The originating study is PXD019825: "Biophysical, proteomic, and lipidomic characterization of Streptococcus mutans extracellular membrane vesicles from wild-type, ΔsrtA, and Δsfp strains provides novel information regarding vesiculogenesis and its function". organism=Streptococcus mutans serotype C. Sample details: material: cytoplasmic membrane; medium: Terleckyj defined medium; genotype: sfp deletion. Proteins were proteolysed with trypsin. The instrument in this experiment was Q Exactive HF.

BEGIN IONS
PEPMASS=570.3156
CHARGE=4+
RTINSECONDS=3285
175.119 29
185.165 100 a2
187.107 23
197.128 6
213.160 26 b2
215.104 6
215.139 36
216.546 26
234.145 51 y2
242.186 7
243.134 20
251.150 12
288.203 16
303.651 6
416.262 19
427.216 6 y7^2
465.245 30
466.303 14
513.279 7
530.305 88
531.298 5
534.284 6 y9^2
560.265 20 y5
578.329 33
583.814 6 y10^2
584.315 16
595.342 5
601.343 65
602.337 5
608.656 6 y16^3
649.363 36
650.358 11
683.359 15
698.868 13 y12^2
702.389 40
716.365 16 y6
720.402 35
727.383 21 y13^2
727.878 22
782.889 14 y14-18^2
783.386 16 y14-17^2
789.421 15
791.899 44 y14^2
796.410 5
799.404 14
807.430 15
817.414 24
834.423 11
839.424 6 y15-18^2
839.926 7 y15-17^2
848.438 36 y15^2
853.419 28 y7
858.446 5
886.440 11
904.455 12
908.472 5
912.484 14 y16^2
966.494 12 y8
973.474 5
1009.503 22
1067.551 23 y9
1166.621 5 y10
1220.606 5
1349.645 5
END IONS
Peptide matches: {"VIEIKIEGTEVTLHRPNDSK": "99%"}
Mods: none
Molecular formula: C99H168N28O33
Calculated mass: 2277.2329 Da
Bond coverage: 13 of 19
Precursor neutral mass: 2277.233 Da
Order taken from the database: V1-I2, E3-I4, T9-E10, P16-D18, S19-K20
Probable second peptide in the scan: DVIHLAASSDTANQLR [z=3] - y1 175.119, b2 215.104, y2 288.203, y3 416.262, b4 465.245, y4 530.305, b5 578.329, y5 601.343, b6 649.363, y6 702.389, b7 720.402, b8 807.430, y7 817.414